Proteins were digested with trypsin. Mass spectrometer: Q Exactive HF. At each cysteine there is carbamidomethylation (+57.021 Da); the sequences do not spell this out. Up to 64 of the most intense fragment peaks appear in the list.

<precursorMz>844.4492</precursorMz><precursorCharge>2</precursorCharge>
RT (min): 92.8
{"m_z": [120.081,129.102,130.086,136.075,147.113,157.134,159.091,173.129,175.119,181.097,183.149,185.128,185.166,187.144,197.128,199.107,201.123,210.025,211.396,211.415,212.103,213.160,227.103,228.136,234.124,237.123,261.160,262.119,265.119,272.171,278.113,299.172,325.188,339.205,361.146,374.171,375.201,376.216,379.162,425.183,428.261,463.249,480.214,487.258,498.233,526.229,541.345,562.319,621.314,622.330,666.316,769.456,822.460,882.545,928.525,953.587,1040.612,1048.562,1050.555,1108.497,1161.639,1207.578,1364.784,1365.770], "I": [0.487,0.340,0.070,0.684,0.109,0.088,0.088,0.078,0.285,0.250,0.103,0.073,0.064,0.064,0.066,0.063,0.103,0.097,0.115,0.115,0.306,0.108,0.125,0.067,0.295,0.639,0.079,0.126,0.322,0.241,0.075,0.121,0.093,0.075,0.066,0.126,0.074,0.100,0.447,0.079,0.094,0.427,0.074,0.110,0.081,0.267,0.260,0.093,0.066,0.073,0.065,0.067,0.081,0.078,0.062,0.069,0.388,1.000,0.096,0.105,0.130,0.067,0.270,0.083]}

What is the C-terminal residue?
Arginine, i.e. R.

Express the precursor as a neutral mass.
The calculation (m/z − 1.00728) × 2 returns 1686.884 Da.

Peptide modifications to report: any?
Negative.

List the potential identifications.
YCPNISAILDLPGVR (prob. 95%)

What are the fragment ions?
{"y1": 175.119, "y4": 428.261, "y5": 541.345, "y7": 769.456, "y8": 882.545, "y9": 953.587, "y10": 1040.612, "y13": 1364.784, "immonium Y": 136.075}
Probable co-eluting peptide: TYNFLPEFLVSTQK (2+, m/z 843.94): y1 147.113, b2 265.119, y3 376.216, b3 379.162, y4 463.249, b4 526.229, y5 562.319, y9 1048.562